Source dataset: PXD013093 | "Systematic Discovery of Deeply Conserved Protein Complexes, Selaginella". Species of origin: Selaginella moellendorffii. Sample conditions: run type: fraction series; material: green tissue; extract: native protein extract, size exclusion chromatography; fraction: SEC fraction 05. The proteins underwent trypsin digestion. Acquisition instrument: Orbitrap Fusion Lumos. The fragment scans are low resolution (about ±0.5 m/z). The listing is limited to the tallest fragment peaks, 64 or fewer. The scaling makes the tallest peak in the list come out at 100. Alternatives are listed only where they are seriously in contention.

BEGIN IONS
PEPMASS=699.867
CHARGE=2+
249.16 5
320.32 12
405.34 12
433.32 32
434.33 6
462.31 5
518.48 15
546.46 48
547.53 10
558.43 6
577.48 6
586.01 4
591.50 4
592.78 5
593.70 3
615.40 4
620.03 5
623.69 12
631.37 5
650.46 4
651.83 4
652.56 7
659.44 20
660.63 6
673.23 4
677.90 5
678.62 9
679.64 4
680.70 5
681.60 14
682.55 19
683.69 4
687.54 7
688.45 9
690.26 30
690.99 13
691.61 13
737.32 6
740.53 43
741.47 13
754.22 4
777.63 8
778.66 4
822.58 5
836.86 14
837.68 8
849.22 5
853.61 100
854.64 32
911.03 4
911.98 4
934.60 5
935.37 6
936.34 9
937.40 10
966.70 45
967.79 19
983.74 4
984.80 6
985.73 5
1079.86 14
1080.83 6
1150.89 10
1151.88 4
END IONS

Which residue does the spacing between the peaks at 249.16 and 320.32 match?
The residue matching the gap of 71.16 is alanine (A), residue mass 71.04.

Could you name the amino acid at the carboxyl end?
It is lysine (K).

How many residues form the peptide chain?
It has 12 residues.

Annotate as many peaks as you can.
| m/z | ion |
|---|---|
| 853.61 | y7 |
| 546.46 | b5 |
| 966.70 | y8 |
| 740.53 | y6 |
| 433.32 | b4 |
| 854.64 | y7 iso1 |
| 659.44 | b6 |
| 967.79 | y8 iso1 |
| 518.48 | a5 |
| 1079.86 | y9 |
| 690.99 | p-H2O^2 |
| 741.47 | y6 iso1 |
| 320.32 | b3 |
| 405.34 | a4 |
| 547.53 | b5 iso1 |
| 1150.89 | y10 |
| 434.33 | b4 iso1 |
| 577.48 | y5 |
| 660.63 | b6 iso1 |
| 1080.83 | y9 iso1 |
| 462.31 | y4 |
| 249.16 | b2 |
| 822.58 | b7 |
| 1151.88 | y10 iso1 |

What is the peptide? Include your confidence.
* (-17.03)-QHALIIYDDLSK: 0.99